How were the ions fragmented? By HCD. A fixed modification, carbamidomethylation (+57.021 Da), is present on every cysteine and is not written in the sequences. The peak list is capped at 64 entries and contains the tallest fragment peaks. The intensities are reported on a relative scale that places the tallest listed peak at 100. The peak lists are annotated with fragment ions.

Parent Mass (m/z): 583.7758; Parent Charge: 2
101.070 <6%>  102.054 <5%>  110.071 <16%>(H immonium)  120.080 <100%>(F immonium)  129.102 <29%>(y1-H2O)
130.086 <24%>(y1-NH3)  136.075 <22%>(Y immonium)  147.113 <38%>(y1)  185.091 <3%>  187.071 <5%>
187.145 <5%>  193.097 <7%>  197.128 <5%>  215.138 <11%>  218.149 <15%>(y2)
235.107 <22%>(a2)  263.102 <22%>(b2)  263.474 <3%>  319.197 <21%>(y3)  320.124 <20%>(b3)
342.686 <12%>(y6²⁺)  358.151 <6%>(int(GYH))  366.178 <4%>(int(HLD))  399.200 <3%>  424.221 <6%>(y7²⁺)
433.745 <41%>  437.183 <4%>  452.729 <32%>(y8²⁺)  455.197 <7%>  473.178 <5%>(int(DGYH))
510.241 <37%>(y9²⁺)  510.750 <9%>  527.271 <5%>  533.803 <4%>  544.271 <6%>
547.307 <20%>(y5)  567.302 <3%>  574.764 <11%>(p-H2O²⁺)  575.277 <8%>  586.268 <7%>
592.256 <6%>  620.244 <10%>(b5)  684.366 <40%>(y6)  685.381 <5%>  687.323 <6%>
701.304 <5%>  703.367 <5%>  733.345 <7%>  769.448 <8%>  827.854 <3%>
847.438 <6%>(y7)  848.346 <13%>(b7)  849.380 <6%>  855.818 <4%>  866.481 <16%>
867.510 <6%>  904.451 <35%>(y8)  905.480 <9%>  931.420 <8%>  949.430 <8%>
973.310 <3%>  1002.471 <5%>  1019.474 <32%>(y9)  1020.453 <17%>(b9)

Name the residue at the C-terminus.
Lysine, symbol K.

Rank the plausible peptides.
FDGYHLDTAK
Confidence: very strong, 99%
Next best: none